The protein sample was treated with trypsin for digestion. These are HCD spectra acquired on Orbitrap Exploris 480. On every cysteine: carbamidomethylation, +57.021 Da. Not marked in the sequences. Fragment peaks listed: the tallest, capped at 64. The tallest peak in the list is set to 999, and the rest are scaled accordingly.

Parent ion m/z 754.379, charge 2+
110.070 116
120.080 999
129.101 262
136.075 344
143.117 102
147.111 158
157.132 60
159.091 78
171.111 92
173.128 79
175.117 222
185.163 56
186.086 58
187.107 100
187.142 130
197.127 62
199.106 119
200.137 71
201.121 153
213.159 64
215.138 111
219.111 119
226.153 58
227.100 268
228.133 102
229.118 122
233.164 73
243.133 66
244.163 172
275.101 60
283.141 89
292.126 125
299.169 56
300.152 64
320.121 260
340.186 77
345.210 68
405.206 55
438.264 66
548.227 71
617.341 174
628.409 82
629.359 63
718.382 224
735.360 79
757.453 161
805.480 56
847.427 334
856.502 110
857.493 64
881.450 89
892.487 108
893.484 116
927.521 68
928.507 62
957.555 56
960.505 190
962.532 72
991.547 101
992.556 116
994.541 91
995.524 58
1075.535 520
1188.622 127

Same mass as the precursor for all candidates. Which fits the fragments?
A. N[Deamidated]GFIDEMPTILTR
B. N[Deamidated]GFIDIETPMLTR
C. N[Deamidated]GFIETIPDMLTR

B

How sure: 95%
Peak annotations:
  120.080 immonium F
  175.117 y1
  292.126 a3
  320.121 b3
  548.227 b5
  617.341 y5
  718.382 y6
  847.427 y7
  960.505 y8
  1075.535 y9
  1188.622 y10